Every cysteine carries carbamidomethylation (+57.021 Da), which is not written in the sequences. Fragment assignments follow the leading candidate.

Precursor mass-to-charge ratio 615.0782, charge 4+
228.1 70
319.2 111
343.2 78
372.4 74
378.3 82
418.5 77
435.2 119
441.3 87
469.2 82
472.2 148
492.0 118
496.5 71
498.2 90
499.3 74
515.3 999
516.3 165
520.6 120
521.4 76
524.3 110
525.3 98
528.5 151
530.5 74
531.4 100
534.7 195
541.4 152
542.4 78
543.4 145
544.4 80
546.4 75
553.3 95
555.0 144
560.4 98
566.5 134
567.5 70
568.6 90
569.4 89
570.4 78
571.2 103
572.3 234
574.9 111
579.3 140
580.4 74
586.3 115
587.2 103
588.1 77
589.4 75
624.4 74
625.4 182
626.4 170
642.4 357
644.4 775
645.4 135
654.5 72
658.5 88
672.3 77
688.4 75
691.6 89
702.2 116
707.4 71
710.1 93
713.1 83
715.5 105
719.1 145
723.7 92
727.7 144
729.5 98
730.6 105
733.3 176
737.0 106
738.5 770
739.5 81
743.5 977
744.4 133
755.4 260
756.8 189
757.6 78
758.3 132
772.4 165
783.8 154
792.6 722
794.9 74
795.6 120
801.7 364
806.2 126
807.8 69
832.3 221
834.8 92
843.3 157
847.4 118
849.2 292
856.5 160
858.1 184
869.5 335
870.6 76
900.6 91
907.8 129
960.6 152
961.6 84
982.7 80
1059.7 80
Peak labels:
515.3 → y(5)
743.5 → y(7)
644.4 → y(6)
738.5 → y(15)++
792.6 → b(17)-H2O++
801.7 → b(17)++
642.4 → b(7)
869.5 → b(9)
755.4 → b(8)
858.1 → b(18)++
516.3 → y(5) isotope
856.5 → y(8)
543.4 → b(6)
645.4 → y(6) isotope
744.4 → y(7) isotope
319.2 → y(3)
710.1 → y(14)++
343.2 → b(4)
870.6 → b(9) isotope
624.4 → b(7)-H2O
372.4 → y(7)++
794.9 → y(16)++
Interpretation: DGAVSLVINLGSGAFEAIVEPVN[Deamidated]GK (prob. 0.95)
Formula: C109H177N27O37
Theoretical neutral mass: 2456.2799 Da
Mass error: +1.6 ppm
Share of listed intensity explained: 45%
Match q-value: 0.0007
Neutral mass: 2456.284 Da
Order not shown by the fragments: D1-V4, S5-L6, S12-A17, P21-V22, N23-K25

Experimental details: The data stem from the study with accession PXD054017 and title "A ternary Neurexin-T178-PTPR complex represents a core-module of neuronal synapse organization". Organisms in this study: Mus musculus and Rattus norvegicus. The sample: material: brain membrane fraction; treatment: affinity purification with anti-NRX1-3; method: Orbitrap Elite, CID top10. The sample was digested using trypsin. MS/MS fragmentation: CID. MS2 resolution: low (0.5 m/z tolerance).